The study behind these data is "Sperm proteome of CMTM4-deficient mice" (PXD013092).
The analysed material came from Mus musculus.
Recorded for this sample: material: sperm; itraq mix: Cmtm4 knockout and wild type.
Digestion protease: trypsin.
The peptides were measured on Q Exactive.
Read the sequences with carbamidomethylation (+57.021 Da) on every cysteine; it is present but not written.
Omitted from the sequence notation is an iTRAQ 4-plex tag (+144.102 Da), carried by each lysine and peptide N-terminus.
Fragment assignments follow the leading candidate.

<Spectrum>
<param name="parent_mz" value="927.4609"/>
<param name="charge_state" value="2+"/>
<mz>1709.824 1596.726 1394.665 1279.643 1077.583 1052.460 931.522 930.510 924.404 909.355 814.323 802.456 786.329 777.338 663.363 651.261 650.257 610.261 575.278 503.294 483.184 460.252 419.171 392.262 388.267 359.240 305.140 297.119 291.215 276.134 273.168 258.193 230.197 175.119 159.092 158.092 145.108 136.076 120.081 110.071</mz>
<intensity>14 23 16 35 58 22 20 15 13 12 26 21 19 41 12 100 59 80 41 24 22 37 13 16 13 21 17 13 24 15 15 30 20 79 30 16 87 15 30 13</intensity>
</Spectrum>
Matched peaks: 175.119 y1 +R, 503.294 y4 +SQL, 802.456 y6 +WL, 930.510 y7 +Q, 1077.583 y8 +F, 1279.643 y10 +SD, 1394.665 y11 +D, 1596.726 y13 +SD, 258.193 b1 +I, 460.252 b3 +SD, 575.278 b4 +D, 777.338 b6 +SD, 924.404 b7 +F, 1052.460 b8 +Q, 158.092 y1-NH3, 230.197 a1, 276.134 internal FQ, 120.081 F immonium, 159.092 W immonium, 145.108 whole tag
Candidates, best first:
1. ISDDSDFQWLSQLR | 0.99
Elemental formula: C79[13C]3H124N21[15N]O27
Error: -0.3 ppm
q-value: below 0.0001
Precursor neutral mass: 1852.907 Da